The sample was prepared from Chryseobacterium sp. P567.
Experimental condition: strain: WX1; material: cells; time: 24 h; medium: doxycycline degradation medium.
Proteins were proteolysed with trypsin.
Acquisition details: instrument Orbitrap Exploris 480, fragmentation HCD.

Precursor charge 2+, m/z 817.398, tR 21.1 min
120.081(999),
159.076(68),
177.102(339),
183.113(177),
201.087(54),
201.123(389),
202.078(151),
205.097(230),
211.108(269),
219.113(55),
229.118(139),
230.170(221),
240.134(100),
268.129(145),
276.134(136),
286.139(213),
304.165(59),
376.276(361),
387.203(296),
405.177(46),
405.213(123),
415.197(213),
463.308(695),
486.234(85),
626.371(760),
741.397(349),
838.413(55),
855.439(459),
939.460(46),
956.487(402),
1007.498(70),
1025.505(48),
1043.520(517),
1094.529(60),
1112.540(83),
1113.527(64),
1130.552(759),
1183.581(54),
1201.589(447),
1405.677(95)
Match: EVGFASSTNDYSK[TMT6plex]
P(correct): 99%
Bonds covered: 11 of 12
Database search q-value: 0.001
Protein match: S9 family peptidase (EU348_11230, A0A411DMX8)
Protein positions: 322-334
Order not fixed by the main ion series: E1-V2
Peaks accounted for: 120.081 is imm(F), 626.371 is y3, 1130.552 is y8, 463.308 is y2, 1043.520 is y7, 855.439 is y5, 1201.589 is y9, 956.487 is y6, 201.123 is a2, 376.276 is y1, 741.397 is y4, 177.102 is internal GF-CO, 211.108 is b2-H2O, 205.097 is internal GF, 230.170 is intact tag, 415.197 is b4-H2O, 286.139 is b3, 268.129 is b3-H2O, 229.118 is b2, 276.134 is internal GFA, 1405.677 is y11, 486.234 is b5-H2O, 1112.540 is y8-H2O, 159.076 is internal AS, 1113.527 is y8-NH3, 304.165 is internal VGF, 219.113 is internal FA, 838.413 is y5-NH3, 1183.581 is y9-H2O, 1025.505 is y7-H2O, 939.460 is y6-NH3